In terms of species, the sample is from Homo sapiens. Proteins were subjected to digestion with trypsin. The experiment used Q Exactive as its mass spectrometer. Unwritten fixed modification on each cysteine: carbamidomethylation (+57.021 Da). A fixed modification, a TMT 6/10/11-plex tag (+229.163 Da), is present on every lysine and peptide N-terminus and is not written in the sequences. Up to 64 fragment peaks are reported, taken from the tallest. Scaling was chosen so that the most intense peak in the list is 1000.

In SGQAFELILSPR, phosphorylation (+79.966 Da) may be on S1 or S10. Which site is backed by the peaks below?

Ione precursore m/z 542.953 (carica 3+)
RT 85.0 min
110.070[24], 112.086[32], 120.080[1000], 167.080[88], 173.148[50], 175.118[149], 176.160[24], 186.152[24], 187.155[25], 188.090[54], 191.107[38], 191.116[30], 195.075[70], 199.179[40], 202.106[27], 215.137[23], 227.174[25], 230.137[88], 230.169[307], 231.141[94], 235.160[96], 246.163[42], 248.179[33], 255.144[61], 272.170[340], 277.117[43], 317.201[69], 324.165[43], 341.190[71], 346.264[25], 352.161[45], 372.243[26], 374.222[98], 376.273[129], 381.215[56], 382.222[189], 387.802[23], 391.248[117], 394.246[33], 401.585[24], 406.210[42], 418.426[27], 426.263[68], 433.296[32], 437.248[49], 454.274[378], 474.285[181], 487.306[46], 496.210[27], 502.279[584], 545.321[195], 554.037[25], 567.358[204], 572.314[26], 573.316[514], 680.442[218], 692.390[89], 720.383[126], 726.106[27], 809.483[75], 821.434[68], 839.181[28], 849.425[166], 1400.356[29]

The peptide is SGQAFELILS(ph)PR, with the modification on S10. Agreement with b3 at 502.279, b4 at 573.316 and b6 at 849.425 is found for S10 but not for S1.

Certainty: almost certain, 99%
Ions assigned: 112.086 immonium R-NH3, 120.080 immonium F, 175.118 y1, 199.179 internal LI-CO, 227.174 internal LI, 230.169 whole tag, 255.144 y2-NH3, 272.170 y2, 277.117 internal FE, 317.201 b1, 324.165 y5-H2O²⁺, 341.190 y3-H3PO4, 374.222 b2, 454.274 y4-H3PO4, 474.285 a3, 502.279 b3, 545.321 a4, 567.358 y5-H3PO4, 573.316 b4, 680.442 y6-H3PO4, 692.390 a5, 720.383 b5, 809.483 y7-H3PO4, 821.434 a6, 849.425 b6